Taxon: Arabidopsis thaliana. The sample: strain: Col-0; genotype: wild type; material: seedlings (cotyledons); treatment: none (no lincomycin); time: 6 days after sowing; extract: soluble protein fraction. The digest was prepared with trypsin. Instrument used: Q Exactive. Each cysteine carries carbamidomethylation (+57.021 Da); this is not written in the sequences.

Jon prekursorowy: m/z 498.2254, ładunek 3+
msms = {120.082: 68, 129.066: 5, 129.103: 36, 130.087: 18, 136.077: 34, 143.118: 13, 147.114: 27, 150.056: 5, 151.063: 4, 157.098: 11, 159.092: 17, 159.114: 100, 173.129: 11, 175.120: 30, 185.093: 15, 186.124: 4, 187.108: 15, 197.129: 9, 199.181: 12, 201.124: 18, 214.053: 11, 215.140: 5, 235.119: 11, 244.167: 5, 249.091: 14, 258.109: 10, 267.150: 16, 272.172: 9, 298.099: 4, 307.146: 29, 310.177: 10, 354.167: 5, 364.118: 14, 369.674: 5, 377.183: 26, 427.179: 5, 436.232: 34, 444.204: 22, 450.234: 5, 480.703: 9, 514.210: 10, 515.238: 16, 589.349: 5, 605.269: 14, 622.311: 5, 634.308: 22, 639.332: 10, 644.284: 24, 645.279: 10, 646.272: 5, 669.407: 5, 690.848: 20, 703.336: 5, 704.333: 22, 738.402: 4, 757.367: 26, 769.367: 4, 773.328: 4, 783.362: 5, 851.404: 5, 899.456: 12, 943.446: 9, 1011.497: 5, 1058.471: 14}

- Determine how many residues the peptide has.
  Peptide length = 12 residues.

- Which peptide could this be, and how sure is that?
  SVTM(+15.99)DWLEAHCK
Conf.: secure

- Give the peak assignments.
  159.114 a2; 129.103 y1-18; 307.146 y2; 147.114 y1; 757.367 y6; 644.284 y5; 444.204 y3; 130.087 y1-17; 159.092 W immonium; 515.238 y4; 187.108 b2; 1058.471 y8; 364.118 TM(+15.99)D internal; 645.279 y10-17^2; 943.446 y7; 427.179 y3-17

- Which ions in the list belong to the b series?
  b2.

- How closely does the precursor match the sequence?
  Error +3.8 ppm vs. calculated m/z 498.2235.

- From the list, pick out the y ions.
  y1, y2, y3, y4, y5, y6, y7 and y8.

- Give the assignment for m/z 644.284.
  You are looking at y5 at m/z 644.284, which corresponds to the last 5 residues (EAHCK), charge 1+.